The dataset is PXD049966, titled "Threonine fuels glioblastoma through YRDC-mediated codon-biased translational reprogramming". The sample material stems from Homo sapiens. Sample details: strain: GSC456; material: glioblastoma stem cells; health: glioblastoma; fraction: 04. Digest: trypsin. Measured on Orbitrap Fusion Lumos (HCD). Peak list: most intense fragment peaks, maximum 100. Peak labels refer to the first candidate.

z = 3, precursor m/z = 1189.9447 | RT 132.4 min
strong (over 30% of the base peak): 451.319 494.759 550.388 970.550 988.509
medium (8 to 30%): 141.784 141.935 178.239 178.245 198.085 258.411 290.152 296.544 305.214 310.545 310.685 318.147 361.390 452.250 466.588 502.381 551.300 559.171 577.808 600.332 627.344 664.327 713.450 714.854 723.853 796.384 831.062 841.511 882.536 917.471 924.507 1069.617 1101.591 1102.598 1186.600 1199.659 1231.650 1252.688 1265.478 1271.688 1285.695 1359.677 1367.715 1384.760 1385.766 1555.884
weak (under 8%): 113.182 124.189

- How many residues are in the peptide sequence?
  Peptide length = 27 residues.

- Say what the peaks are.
  - 451.319: y1
- 550.388: y2
- 713.450: y3
- 841.511: y4
- 970.550: y5
- 1069.617: y6
- 1285.695: y8
- 1384.760: y9
- 452.250: b1
- 664.327: b3
- 917.471: b6
- 988.509: b7
- 1101.591: b8
- 1359.677: b10
- 600.332: b3-CH4SO
- 924.507: b7-CH4SO
- 318.147: internal-AVM(ox)
- 305.214: tag ion
- 1102.598: b8 iso1
- 1385.766: y9 iso1

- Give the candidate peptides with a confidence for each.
  (tmtpro)-M(ox)PDGPVALEESYSAVM(ox)GIVSEVEQYVK(tmtpro)
Reliability: 0.99

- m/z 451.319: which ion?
  Peak m/z 451.319 -> y1: the last residue (K), charge 1+.

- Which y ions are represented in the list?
  y1, y2, y3, y4, y5, y6, y8 and y9.

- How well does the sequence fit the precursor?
  m/z calculated: 1189.9413. Resulting error: +2.8 ppm.